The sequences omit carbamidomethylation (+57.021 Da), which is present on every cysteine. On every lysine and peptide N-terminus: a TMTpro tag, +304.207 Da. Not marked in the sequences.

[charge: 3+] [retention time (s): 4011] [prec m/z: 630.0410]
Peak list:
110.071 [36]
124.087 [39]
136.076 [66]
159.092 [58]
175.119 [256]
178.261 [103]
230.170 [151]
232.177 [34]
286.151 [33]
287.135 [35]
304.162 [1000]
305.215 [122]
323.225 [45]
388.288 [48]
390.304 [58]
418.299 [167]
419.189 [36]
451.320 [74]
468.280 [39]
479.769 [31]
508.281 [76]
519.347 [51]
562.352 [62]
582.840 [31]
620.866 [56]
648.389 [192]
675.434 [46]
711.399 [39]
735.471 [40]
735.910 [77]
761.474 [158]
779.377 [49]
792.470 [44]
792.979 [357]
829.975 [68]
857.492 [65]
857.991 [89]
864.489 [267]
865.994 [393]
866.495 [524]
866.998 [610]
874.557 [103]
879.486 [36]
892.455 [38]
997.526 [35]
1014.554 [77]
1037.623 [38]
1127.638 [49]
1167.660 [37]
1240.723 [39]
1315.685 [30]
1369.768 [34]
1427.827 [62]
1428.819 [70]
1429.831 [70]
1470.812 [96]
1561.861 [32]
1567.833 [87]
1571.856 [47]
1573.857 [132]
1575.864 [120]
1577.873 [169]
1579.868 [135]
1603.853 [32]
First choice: ITELLYKDER (confident)
Error: +2.6 ppm | Intensity explained: 46% | Cleavages seen: 9 of 9 | Source protein: Leucine-rich PPR motif-containing protein, mitochondrial (Lrpprc, Q6PB66) | Residues: 559-568 | Neutral mass: 1887.101 Da | Residues the ladder does not order: none
Peak labels: imm Y (136.076) | y1 (175.119) | y2-H2O (286.151) | y2-NH3 (287.135) | y2 (304.162) | intact tag (305.215) | a1 (390.304) | b1 (418.299) | y3 (419.189) | b2 (519.347) | y7 2+ (620.866) | b3 (648.389) | YKD internal (711.399) | b7 2+ (735.471) | y9 2+ (735.910) | b4 (761.474) | b8 2+ (792.979) | b9 2+ (857.492) | b9 2+ isotope (857.991) | b5 (874.557) | y5-NH3 (997.526) | y5 (1014.554) | b6 (1037.623) | y6 (1127.638) | y7 (1240.723) | y8 (1369.768) | y9 (1470.812)

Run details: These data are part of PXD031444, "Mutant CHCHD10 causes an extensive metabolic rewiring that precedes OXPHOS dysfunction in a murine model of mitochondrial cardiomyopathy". This sample is of Mus musculus origin. The peptides result from digestion with trypsin. MS2 spectra: HCD, acquired on Orbitrap Fusion Lumos.